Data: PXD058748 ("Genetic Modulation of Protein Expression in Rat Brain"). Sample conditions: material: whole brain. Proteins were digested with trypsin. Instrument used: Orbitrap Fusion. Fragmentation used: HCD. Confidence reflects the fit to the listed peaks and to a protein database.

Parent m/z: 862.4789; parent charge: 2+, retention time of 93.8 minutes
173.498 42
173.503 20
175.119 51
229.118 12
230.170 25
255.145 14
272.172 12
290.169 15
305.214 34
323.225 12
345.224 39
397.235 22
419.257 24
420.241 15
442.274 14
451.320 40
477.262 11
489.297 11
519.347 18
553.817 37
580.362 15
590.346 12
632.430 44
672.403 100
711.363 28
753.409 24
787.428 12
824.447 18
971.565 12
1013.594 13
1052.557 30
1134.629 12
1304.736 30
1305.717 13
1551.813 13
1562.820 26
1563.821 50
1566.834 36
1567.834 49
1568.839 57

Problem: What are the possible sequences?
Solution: (+304.21)-NYELLDVVEAVR [secure, 99%]

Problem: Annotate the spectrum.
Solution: y_6 (672.403), y_1 (175.119), y_3 (345.224), whole tag (305.214), b_6 (1052.557), b_3 (711.363), b_1 (419.257), b_4 (824.447), y_9 (1013.594), y_7 (787.428)

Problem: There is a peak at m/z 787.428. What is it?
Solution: The ion y_7 gives the peak at m/z 787.428; it corresponds to the last 7 residues (DVVEAVR), charge 1+.

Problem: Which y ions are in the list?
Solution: y1, y3, y6, y7 and y9.

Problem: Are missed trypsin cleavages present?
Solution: No missed sites.